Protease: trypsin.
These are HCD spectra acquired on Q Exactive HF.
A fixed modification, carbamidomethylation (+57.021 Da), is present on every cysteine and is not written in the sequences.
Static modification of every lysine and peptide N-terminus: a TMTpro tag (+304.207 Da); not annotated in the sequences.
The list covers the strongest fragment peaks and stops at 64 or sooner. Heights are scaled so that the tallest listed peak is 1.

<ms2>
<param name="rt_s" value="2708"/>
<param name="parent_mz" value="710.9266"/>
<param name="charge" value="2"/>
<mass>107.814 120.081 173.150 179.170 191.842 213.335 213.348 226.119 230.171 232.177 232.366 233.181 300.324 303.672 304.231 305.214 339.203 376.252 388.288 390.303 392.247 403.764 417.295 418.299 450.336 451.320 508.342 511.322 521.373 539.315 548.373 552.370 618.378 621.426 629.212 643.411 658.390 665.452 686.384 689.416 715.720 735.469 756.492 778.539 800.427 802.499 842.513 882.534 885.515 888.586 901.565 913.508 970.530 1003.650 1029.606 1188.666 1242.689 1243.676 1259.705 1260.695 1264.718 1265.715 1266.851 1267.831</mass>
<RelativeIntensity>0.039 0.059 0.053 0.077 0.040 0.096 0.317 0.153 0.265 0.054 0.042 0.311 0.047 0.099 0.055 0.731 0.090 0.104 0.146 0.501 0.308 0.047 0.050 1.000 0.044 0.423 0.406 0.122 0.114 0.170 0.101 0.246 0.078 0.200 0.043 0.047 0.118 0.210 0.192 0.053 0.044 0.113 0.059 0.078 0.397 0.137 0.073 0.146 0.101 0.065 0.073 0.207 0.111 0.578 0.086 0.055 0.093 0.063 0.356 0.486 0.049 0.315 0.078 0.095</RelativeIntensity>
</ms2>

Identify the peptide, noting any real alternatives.
SFFNLGK
Confidence in the match: 99%
Lower-ranked matches: none

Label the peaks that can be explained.
- 120.08: imm(F)
- 305.21: intact tag
- 392.25: b1
- 451.32: y1
- 508.34: y2
- 511.32: a2
- 539.32: b2
- 621.43: y3
- 658.39: a3
- 686.38: b3
- 735.47: y4
- 800.43: b4
- 882.53: y5
- 885.52: a5
- 913.51: b5
- 970.53: b6
- 1029.61: y6

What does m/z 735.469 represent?
At m/z 735.469 the ion is y4, which denotes the last 4 residues (NLGK), charge 1+.

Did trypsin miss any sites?
The peptide contains none.

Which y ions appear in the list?
y1, y2, y3, y4, y5 and y6.

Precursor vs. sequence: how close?
The calculated m/z comes out at 710.9258, for an error of +1.1 ppm.